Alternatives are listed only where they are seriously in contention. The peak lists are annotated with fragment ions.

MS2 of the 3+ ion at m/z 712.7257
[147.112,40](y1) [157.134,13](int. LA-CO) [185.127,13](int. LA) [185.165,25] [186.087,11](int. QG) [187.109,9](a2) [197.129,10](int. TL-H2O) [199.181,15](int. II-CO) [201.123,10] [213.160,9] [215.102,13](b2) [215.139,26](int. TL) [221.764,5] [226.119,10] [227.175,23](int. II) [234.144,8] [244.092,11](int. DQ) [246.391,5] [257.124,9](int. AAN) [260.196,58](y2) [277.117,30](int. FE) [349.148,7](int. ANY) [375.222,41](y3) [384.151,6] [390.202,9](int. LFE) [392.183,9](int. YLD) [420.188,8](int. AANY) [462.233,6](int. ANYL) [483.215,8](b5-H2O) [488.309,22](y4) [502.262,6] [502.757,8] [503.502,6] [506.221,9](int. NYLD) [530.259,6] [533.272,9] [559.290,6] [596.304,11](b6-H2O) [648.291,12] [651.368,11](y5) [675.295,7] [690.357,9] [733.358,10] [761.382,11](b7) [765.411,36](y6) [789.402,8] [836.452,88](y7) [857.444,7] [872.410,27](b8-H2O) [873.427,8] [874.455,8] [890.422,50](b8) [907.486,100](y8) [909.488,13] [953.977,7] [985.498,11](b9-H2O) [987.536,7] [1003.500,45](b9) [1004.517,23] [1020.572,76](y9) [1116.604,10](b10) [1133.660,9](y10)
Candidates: {"VDQGTLFEIILAANYLDIK": "99%"}
Modifications: none | Molecular formula: C99H158N22O30 | Calculated mass: 2135.1514 Da | Precursor error: +1.8 ppm | Share of listed intensity explained: 79% | Cleavages seen: 13 of 18 | Stretches of unproven order: V1-D2, Q3-F7

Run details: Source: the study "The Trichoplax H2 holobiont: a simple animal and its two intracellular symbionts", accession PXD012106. The sample material stems from Trichoplax sp. H2. Metaproteomics of whole Trichoplax H2 animals hosting two intracellular bacterial symbionts. Pooled samples of 10 or 30 individuals were analysed to characterise symbiont physiology. No experimental contrast between conditions is designed. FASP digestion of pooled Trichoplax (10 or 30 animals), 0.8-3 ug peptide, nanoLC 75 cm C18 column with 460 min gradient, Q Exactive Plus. Conditions of this sample: material: whole animals. Protease used: trypsin. Fragmentation type: HCD.